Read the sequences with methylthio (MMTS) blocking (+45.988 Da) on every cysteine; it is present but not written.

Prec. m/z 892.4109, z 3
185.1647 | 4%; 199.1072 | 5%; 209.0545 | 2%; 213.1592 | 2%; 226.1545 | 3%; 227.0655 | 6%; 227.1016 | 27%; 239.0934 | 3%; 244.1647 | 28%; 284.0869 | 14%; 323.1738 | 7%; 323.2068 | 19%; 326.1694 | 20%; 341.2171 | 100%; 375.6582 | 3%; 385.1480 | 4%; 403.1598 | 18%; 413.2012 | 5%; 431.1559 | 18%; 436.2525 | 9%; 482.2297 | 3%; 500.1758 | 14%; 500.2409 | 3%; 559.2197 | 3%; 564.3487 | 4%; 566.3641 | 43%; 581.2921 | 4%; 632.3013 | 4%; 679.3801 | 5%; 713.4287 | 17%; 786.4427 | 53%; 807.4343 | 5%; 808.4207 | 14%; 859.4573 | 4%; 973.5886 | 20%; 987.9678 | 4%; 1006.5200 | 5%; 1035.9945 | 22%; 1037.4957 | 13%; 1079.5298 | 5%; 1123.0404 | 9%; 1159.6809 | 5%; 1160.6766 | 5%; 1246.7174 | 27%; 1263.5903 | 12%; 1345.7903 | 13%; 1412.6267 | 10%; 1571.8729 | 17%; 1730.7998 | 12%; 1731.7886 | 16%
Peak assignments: 199.1072: int EP-CO, 209.0545: b2-H2O, 226.1545: y2-H2O, 227.0655: b2, 227.1016: int EP, 244.1647: y2, 284.0869: b3, 323.2068: y3-H2O, 341.2171: y3, 403.1598: a4, 431.1559: b4, 436.2525: int PPQI, 500.1758: b5-H2O, 564.3487: int PPQIK, 632.3013: y11++, 679.3801: int PPQIKD, 807.4343: y7, 1035.9945: y18++, 1037.4957: y9, 1079.5298: y19++, 1123.0404: y20++, 1263.5903: y11, 1412.6267: b13, 1730.7998: y15-H2O, 1731.7886: y15-NH3
Sequences that fit: {"EN(-17.03)GFSSPPQIKDEPEDDGYFVPPK": "40%"}

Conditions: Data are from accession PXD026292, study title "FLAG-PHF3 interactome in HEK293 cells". Derived from Homo sapiens. The study identifies PHF3 as a reader of the phosphorylated RNA polymerase II C-terminal domain and a regulator of transcription and mRNA stability. This dataset maps the PHF3 interactome: FLAG-tagged PHF3 was transiently expressed in HEK293T cells and immunoprecipitated with anti-FLAG beads, with empty-vector immunoprecipitations as controls, across several independent experiments. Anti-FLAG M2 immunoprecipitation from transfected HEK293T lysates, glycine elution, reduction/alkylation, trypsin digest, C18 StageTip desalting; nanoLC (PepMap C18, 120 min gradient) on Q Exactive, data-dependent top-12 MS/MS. Digestion protease: trypsin. The spectra come from Q Exactive, and fragmentation was by HCD.